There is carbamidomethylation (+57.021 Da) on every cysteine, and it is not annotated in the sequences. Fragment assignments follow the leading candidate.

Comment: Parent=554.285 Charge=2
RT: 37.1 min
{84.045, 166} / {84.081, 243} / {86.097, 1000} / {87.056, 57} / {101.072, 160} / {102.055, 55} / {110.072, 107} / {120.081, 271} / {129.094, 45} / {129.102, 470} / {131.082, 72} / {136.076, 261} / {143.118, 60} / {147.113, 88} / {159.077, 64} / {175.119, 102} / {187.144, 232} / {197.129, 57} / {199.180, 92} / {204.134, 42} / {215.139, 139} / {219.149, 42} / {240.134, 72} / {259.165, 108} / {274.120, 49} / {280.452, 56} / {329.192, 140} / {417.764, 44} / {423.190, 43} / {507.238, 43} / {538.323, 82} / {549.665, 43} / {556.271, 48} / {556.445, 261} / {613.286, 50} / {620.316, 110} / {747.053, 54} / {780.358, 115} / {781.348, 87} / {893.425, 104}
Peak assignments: y1 at 175.12, y4 at 507.24, y5 at 620.32, y6 at 780.36, y7 at 893.43, b2 at 215.14, b2-18 at 197.13, a2 at 187.14, imm. L/I at 86.10
First choice: TIICITCAR (confidence 99%)
PTMs: only the fixed ones
Elemental formula: C45H82N14O14S2
Monoisotopic mass: 1106.5576 Da
Explained intensity: 36%
From protein: Pre-mRNA-splicing factor SLT11 (SLT11, Q5A5N5)
Residues: 51-59
Species: Candida albicans
Precursor neutral mass: 1106.555 Da

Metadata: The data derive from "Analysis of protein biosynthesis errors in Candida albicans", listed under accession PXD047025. The sample under study is from Candida albicans. Sample conditions: strain: T0; genotype: wild type; material: cells; medium: YPD; time: exponential phase (OD 1.0-1.5). Proteolysis: trypsin. Instrument = Q Exactive.